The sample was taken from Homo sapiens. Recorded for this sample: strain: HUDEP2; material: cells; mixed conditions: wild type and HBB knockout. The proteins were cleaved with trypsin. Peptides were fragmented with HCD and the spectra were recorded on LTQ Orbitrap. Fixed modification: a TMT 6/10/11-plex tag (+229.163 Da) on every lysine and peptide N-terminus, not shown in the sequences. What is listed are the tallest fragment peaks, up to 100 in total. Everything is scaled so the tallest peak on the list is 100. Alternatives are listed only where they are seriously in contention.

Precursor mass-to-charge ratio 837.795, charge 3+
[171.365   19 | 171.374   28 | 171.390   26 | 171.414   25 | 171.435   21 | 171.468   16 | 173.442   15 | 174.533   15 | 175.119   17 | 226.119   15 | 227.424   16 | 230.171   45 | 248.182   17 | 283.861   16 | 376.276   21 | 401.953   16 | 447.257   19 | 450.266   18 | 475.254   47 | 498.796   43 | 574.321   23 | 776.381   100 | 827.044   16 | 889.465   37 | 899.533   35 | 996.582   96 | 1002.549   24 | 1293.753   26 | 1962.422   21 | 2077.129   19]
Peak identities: y1 +R at 175.119; y8 at 899.533; y8 2+ at 450.266; y9 +P at 996.582; y9 2+ at 498.796; y12 +PSL at 1293.753; b2 +NM at 475.254; b3 +V at 574.321; b5 +SD at 776.381; b6 +L at 889.465; b7 +L at 1002.549; a2 at 447.257; internal-PQ at 226.119; cleaved tag at 230.171
Top hit: NMVSDLLTDPSLPPQVISSLR
Reliability: very likely, 90%
Calculated monoisotopic mass: 2510.3617 Da
Matched intensity: 64%
Order not fixed by the main ion series: N1-M2, S4-D5, T8-D9, P10-L12, P14-L20